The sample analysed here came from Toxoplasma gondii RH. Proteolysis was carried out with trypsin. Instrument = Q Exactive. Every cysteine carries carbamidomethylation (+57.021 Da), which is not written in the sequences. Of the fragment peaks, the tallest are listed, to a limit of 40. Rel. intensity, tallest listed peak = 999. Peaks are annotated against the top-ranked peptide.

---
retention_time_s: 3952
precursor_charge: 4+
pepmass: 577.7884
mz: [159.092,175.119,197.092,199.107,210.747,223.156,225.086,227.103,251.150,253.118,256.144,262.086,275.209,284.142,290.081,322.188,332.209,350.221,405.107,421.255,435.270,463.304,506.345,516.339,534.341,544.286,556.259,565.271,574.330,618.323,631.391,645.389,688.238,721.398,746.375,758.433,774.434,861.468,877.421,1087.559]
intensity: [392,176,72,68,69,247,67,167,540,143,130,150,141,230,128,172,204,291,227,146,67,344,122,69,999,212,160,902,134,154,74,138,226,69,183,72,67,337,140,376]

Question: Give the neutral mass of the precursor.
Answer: With 1.00728 as the proton mass, (m/z − 1.00728) × 4 = 2307.124 Da.

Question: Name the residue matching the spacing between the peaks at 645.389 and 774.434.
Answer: The gap amounts to 129.045; the matching residue is glutamate (E) at residue mass 129.043.

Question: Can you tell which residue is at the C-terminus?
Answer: Lysine [K].

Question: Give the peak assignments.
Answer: y2+ (275.209); y5+ (645.389); y6+ (774.434); y7+ (861.468); y9+ (1087.559); y9++ (544.286); b2+ (251.150); b3+ (350.221); b4+ (463.304); b5+ (534.341); b6+ (631.391); b3-H2O+ (332.209); a2+ (223.156); a5+ (506.345); PE-CO internal (199.107); PE internal (227.103); PW-CO internal (256.144); CE-CO internal (262.086); PW internal (284.142); CE internal (290.081); CED internal (405.107); PWCED internal (688.238); Imm-W (159.092)

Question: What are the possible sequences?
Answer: HLVLAPWCEDPESEEQIKK - 0.99